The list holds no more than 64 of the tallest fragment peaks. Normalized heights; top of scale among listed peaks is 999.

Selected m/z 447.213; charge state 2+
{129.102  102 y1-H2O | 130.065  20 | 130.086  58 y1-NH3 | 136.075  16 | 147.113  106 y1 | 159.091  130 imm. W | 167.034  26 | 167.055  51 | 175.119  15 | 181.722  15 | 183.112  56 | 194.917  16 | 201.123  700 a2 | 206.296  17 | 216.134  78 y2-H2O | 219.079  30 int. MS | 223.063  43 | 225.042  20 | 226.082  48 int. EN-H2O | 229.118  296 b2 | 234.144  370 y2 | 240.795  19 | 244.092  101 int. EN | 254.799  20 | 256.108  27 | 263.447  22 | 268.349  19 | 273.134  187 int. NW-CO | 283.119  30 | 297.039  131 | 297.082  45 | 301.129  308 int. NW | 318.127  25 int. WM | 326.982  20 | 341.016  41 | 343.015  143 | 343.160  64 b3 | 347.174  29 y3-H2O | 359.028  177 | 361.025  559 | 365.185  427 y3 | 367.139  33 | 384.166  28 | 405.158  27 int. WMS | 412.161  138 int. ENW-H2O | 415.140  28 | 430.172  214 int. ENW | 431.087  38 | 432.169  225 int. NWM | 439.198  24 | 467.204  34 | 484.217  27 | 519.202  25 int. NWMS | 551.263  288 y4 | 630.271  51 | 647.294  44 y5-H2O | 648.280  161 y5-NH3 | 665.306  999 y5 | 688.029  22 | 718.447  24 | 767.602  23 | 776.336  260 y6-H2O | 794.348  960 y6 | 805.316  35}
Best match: VENWMSK
Match confidence: almost certain, 99%
Alternative assignments: none
Calculated mass: 892.4113 Da
Share of listed intensity explained: 77%
Cleavages seen: 6 of 6
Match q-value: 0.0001

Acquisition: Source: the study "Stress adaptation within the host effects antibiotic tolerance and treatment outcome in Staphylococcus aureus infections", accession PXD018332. Sample organism: Staphylococcus aureus. Experimental condition: extract: insoluble protein fraction, trypsin digest. Protein cleavage by trypsin. Instrument for these spectra: Q Exactive.